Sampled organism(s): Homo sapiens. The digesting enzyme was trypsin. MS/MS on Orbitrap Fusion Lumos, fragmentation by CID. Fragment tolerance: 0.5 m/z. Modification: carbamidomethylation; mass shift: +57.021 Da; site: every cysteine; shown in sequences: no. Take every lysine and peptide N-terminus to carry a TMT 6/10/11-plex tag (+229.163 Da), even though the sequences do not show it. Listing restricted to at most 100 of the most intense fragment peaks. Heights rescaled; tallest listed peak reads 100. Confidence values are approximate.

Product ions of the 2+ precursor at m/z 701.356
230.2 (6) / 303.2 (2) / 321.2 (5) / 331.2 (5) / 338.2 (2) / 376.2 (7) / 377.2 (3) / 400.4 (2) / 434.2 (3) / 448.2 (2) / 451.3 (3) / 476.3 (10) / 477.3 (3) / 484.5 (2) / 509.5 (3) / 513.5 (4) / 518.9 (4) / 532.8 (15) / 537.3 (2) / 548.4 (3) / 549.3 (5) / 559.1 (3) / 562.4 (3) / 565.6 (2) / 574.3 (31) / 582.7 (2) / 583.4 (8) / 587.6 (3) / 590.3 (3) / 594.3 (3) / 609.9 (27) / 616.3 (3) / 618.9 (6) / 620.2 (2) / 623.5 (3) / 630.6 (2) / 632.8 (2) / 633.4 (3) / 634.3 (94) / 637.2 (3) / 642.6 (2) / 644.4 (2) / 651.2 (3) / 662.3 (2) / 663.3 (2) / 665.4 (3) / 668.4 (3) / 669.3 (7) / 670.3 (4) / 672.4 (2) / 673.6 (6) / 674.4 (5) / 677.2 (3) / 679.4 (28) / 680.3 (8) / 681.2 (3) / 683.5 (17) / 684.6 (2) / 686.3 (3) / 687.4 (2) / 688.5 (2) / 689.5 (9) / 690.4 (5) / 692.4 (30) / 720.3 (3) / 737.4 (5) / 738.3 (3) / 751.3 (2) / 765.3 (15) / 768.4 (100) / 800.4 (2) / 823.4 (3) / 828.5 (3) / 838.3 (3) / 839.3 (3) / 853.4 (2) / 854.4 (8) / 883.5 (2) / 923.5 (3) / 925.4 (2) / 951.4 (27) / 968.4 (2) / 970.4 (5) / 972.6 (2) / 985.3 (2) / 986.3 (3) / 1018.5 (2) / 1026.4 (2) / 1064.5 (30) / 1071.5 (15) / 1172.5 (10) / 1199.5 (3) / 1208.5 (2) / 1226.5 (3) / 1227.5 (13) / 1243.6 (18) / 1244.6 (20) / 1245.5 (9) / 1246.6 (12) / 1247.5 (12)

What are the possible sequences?
  TTSDMWLYR: 0.99

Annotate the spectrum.
a1 303.2, y2-NH3 321.2, b1 331.2, y2 338.2, y3-NH3 434.2, y3 451.3, b4-H2O 616.3, b4 634.3, p-H2O++ 692.4, y5-NH3 751.3, b5 765.3, y5 768.4, y6 883.5, b6 951.4, y7 970.4, b7 1064.5, y8 1071.5, b8 1227.5

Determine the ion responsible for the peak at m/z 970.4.
For m/z 970.4, the assignment is y7: the last 7 residues (SDMWLYR), charge 1+.

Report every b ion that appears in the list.
b1, b4, b5, b6, b7 and b8.

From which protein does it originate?
Probable E3 ubiquitin-protein ligase HERC1 (HERC1, Q15751), residues 2104 to 2112.